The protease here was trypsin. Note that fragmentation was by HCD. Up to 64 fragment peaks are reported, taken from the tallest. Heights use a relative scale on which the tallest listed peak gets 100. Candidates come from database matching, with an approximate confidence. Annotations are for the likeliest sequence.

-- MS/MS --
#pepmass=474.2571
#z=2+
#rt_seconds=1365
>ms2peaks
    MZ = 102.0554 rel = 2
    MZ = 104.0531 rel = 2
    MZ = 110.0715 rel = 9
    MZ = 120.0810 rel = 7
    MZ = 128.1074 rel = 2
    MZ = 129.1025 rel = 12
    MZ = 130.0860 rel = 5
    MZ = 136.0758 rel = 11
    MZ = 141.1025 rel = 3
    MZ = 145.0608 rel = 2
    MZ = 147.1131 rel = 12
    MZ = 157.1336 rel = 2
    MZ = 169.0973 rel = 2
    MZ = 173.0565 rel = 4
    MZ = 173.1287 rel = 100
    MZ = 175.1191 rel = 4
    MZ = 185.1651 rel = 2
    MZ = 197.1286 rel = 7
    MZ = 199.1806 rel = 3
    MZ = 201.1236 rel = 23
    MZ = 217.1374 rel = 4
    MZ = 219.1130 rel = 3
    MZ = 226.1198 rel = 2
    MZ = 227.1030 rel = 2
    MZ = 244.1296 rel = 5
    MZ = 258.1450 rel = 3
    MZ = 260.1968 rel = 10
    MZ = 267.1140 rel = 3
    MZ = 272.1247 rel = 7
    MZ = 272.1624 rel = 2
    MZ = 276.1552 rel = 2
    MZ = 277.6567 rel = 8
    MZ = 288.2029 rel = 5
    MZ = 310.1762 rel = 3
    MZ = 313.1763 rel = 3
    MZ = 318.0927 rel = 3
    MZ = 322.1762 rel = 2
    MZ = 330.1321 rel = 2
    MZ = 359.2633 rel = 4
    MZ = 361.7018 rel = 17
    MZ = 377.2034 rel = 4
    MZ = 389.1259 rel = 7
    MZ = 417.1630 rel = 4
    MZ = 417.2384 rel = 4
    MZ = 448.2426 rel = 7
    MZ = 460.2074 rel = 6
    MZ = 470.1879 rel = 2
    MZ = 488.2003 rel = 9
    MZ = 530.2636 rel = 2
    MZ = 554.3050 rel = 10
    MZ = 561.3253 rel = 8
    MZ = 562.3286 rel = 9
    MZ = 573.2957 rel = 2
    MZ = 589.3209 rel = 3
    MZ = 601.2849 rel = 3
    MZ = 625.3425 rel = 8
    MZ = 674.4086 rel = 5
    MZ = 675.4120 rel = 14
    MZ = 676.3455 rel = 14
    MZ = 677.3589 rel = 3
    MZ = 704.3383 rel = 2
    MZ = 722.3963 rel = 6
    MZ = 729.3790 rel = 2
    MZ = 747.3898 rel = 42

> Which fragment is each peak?
y1+ 147.1131 | y2+ 260.1968 | y3+ 359.2633 | y5+ 589.3209 | y6+ 676.3455 | y7+ 747.3898 | b2+ 201.1236 | b3+ 272.1624 | y1-H2O+ 129.1025 | y1-NH3+ 130.0860 | y7-H2O+ 729.3790 | a2+ 173.1287 | int SDD 318.0927 | int DDV 330.1321 | int SDDV 417.1630

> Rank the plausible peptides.
  SLASDDVLK, confident

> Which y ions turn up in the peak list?
y1, y2, y3, y5, y6 and y7.

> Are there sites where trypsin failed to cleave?
The peptide contains none.